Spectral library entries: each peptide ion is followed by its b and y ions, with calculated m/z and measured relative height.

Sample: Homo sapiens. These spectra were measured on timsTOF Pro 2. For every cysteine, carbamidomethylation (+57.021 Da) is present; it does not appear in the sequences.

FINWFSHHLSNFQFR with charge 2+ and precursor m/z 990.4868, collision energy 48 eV
- 375.203 | 1154 (b3)
- 711.357 | 7437 (y5)
- 911.473 | 1410 (y7)
- 1048.532 | 6797 (y8)
- 1182.584 | 5898 (b9)
- 1185.591 | 10000 (y9)
- 1272.623 | 9229 (y10)

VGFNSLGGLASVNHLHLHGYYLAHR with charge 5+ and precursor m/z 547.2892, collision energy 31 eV
- 304.166 | 10000 (b3)
- 505.241 | 3076 (b5)
- 659.362 | 4380 (y5)
- 677.349 | 5029 (b14 2+)
- 732.367 | 4912 (b8)
- 758.900 | 5386 (y12 2+)
- 815.921 | 4082 (y13 2+)
- 822.426 | 4319 (y6)
- 879.447 | 4734 (y7)
- 908.971 | 6211 (y15 2+)
- 1129.590 | 3669 (y9)

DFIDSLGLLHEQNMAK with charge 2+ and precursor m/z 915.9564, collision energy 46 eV
- 263.103 | 4973 (b2)
- 349.190 | 5684 (y3)
- 376.187 | 3442 (b3)
- 463.233 | 6118 (y4)
- 491.214 | 3552 (b4)
- 578.246 | 10000 (b5)
- 591.292 | 3005 (y5)
- 691.330 | 2788 (b6)
- 720.334 | 3606 (y6)
- 748.351 | 3879 (b7)
- 857.393 | 4810 (y7)
- 861.435 | 2515 (b8)
- 970.477 | 3059 (y8)
- 974.519 | 3279 (b9)
- 1083.562 | 2678 (y9)
- 1111.578 | 3770 (b10)
- 1140.583 | 2186 (y10)
- 1240.621 | 1476 (b11)
- 1253.667 | 3059 (y11)
- 1340.699 | 2678 (y12)
- 1455.726 | 2515 (y13)

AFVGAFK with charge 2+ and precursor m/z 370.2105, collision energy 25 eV
- 294.181 | 10000 (y2)
- 365.218 | 4268 (y3)
- 422.240 | 5229 (y4)
- 521.308 | 3723 (y5)
- 668.377 | 2343 (y6)

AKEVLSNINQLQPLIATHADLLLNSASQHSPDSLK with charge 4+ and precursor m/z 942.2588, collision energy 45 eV
- 392.203 | 6001 (y7 2+)
- 428.250 | 5371 (b4)
- 499.749 | 4514 (y9 2+)
- 541.334 | 2856 (b5)
- 549.301 | 3315 (b10 2+)
- 559.309 | 5088 (y5)
- 578.783 | 5542 (y11 2+)
- 605.843 | 5830 (b11 2+)
- 628.366 | 4514 (b6)
- 635.805 | 1886 (y12 2+)
- 646.341 | 4399 (y6)
- 669.872 | 4172 (b12 2+)
- 718.399 | 4629 (b13 2+)
- 748.889 | 7026 (y14 2+)
- 774.941 | 4629 (b14 2+)
- 783.400 | 6113 (y7)
- 805.431 | 6001 (y15 2+)
- 831.483 | 9258 (b15 2+)
- 855.493 | 3657 (b8)
- 862.944 | 4856 (y16 2+)
- 867.001 | 6060 (b16 2+)
- 898.463 | 3828 (y17 2+)
- 911.458 | 6401 (y8)
- 917.525 | 4114 (b17 2+)
- 966.992 | 5259 (y18 2+)
- 969.536 | 2229 (b9)
- 986.055 | 3486 (b18 2+)
- 998.490 | 2686 (y9)
- 1021.573 | 3086 (b19 2+)
- 1053.035 | 5200 (y20 2+)
- 1069.527 | 3887 (y10)
- 1097.595 | 3428 (b10)
- 1109.577 | 3999 (y21 2+)
- 1135.629 | 10000 (b21 2+)
- 1156.559 | 2457 (y11)
- 1166.119 | 5142 (y22 2+)
- 1192.171 | 4285 (b22 2+)
- 1210.679 | 4399 (b11)
- 1214.645 | 4856 (y23 2+)
- 1270.602 | 685 (y12)
- 1335.216 | 5659 (y25 2+)
- 1338.738 | 2343 (b12)
- 1383.686 | 1143 (y13)

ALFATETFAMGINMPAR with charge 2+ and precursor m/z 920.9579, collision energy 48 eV
- 332.197 | 10000 (b3)
- 343.209 | 8491 (y3)
- 403.234 | 9443 (b4)
- 474.249 | 6904 (y4)
- 504.282 | 6826 (b5)
- 588.292 | 5479 (y5)
- 633.324 | 5161 (b6)
- 701.376 | 8652 (y6)
- 734.372 | 4524 (b7)
- 758.398 | 5078 (y7)
- 881.440 | 2142 (b8)
- 889.438 | 4207 (y8)
- 952.477 | 4683 (b9)
- 960.475 | 4841 (y9)
- 1107.544 | 4443 (y10)
- 1140.539 | 4365 (b11)
- 1208.591 | 4443 (y11)
- 1337.634 | 4207 (y12)
- 1438.682 | 2620 (y13)

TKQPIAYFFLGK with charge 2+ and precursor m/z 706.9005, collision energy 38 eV
- 204.134 | 705 (y2)
- 230.150 | 2483 (b2)
- 317.218 | 3188 (y3)
- 358.208 | 7651 (b3)
- 455.261 | 2483 (b4)
- 464.287 | 2416 (y4)
- 568.345 | 2551 (b5)
- 611.355 | 2416 (y5)
- 639.382 | 2080 (b6)
- 774.419 | 3994 (y6)
- 802.446 | 2617 (b7)
- 845.456 | 2214 (y7)
- 949.514 | 1779 (b8)
- 958.540 | 1779 (y8)
- 1055.592 | 10000 (y9)
- 1096.583 | 2080 (b9)
- 1183.651 | 3088 (y10)
- 1209.667 | 1577 (b10)
- 1266.688 | 1744 (b11)

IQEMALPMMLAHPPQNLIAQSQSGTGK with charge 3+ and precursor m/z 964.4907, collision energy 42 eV
- 371.193 | 698 (b3)
- 577.294 | 6978 (y6)
- 602.320 | 6587 (y12 2+)
- 683.838 | 8062 (b12 2+)
- 714.876 | 3643 (y14 2+)
- 732.364 | 5273 (b13 2+)
- 783.407 | 7207 (b7)
- 863.422 | 8374 (y9)
- 958.483 | 10000 (b17 2+)
- 1045.488 | 7676 (b9)
- 1103.559 | 6978 (y21 2+)
- 1158.572 | 3411 (b10)
- 1203.633 | 6978 (y12)
- 1325.661 | 698 (y25 2+)
- 1331.691 | 4961 (y13)
- 1463.721 | 2559 (b13)

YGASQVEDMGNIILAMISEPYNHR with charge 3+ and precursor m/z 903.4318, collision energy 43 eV
- 292.129 | 3638 (b3)
- 379.161 | 2048 (b4)
- 426.221 | 1503 (y3)
- 507.220 | 1482 (b5)
- 508.251 | 2549 (y8 2+)
- 573.772 | 1982 (y9 2+)
- 589.284 | 1177 (y4)
- 606.288 | 2462 (b6)
- 609.290 | 1982 (y10 2+)
- 665.832 | 2440 (y11 2+)
- 686.337 | 10000 (y5)
- 722.374 | 1503 (y12 2+)
- 735.331 | 1220 (b7)
- 815.379 | 3792 (y6)
- 835.938 | 1960 (y14 2+)
- 850.358 | 1613 (b8)
- 864.448 | 1938 (y15 2+)
- 902.411 | 3247 (y7)
- 929.969 | 1460 (y16 2+)
- 981.398 | 1133 (b9)
- 987.482 | 1263 (y17 2+)
- 1015.496 | 2070 (y8)
- 1038.420 | 937 (b10)
- 1052.004 | 1655 (y18 2+)
- 1101.538 | 1874 (y19 2+)
- 1146.536 | 1918 (y9)
- 1152.463 | 1198 (b11)
- 1165.567 | 1525 (y20 2+)
- 1209.083 | 1743 (y21 2+)
- 1217.573 | 3005 (y10)
- 1244.602 | 1655 (y22 2+)
- 1265.547 | 2505 (b12)
- 1273.112 | 959 (y23 2+)
- 1330.657 | 1046 (y11)
- 1378.631 | 1089 (b13)
- 1443.741 | 1177 (y12)